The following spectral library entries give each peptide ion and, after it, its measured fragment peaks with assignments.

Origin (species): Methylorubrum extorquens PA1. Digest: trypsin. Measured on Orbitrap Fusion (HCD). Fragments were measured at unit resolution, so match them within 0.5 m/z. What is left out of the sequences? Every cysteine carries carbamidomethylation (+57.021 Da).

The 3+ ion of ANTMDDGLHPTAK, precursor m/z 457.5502
[
110.15 15 (Imm-H)
129.19 55 (y1-H2O)
130.21 24
141.14 13
147.11 36 (y1)
157.21 39
169.06 30 (b2-NH3)
173.16 15
175.19 12
181.21 13
186.06 31 (b2)
187.18 23
201.11 12 (y2-NH3)
205.13 25
215.29 42
218.17 12 (y2)
243.21 39
252.05 12
269.15 15 (b3-H2O)
270.23 14
272.10 97
277.27 21 (y5++)
281.00 15
288.03 12
319.24 13 (y3)
331.21 37
341.27 11
346.23 16
362.38 23 (y7++ or y10+++)
389.90 14
398.01 14
399.44 11
401.18 21
404.65 11
413.16 16
416.32 100 (y4)
419.80 31 (y8++)
428.02 22
429.04 14
439.28 15
446.21 23
448.38 14
449.87 17
452.01 15
477.41 49 (y9++)
499.23 14
503.02 31
510.35 12
527.88 13
535.35 28
536.51 12
538.22 14
543.10 35 (y10++)
553.30 22 (y5)
555.20 13
574.26 48
670.41 13
673.45 73
674.28 15
723.60 19
787.54 14
801.62 13
838.55 13 (y8)
953.64 30
]
Chance of being right: 0.99

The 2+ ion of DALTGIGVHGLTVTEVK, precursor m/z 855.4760
[
120.14 33
141.16 20
169.15 20 (b2-H2O)
181.17 26
187.08 25 (b2)
197.30 20
230.14 26
243.02 25
246.22 23 (y2)
249.25 24
260.24 20
286.08 22
299.27 21
337.26 20
440.34 19 (b5-H2O)
443.10 19
458.15 38 (b5)
492.32 44 (y9++)
507.15 16
511.39 17
515.45 18
540.23 22
579.83 19
590.21 17
593.22 19
600.37 20 (a7)
624.34 20
660.88 22
662.76 17
683.42 17
686.06 28
705.73 19
706.58 42
711.50 21
726.42 17
727.26 22 (b8)
734.30 33
754.31 37
762.54 17 (y15++)
768.35 29
771.84 19
804.53 19
805.97 22
806.95 41
837.69 17
843.50 21
846.68 100
847.55 24
848.85 18
850.66 28
864.39 25 (b9)
883.41 17
977.47 22
983.70 34 (y9)
984.57 20 (y9 13C)
1021.29 21
1059.07 17
1081.48 18
1082.79 30 (y10)
1116.47 18
1117.10 25
1131.72 19
1139.67 47 (y11)
1309.86 41 (y13)
]
Chance of being right: 0.99

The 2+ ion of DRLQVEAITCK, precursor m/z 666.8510
[
129.15 34 (y1-H2O)
130.27 15
133.09 25
147.04 26 (y1)
149.25 16
175.13 31
185.16 15
221.10 20
243.37 14
254.98 15 (b2-NH3)
283.12 21
284.98 19
289.17 18 (y2-H2O)
307.13 46 (y2)
311.19 18
341.01 49
355.16 39
359.03 100
367.10 14 (b3-H2O)
408.21 57 (y3)
409.06 22 (y3 13C)
426.17 27
429.06 50
480.38 16
497.38 30
499.53 16
513.79 23
515.80 21
525.20 19
552.69 15
561.25 18
585.59 14
592.58 23 (y5)
593.32 14
603.44 20
609.19 20
609.82 47 (y10++)
610.51 14
612.27 16 (b5)
621.47 26
623.27 37
624.37 15
644.92 42
647.90 14
648.56 17
649.33 69
650.41 28
658.08 86 (prec-H2O++)
691.54 17
709.46 59
721.21 17 (y6)
742.44 16
777.34 18
790.45 14
812.50 31 (b7)
820.49 15 (y7)
908.60 17 (b8-NH3)
925.67 64 (b8)
926.60 35 (b8 13C)
1008.69 25 (b9-H2O)
1026.69 52 (b9)
1027.71 22 (b9 13C)
1158.57 15
1186.76 21 (b10)
]
Chance of being right: 0.99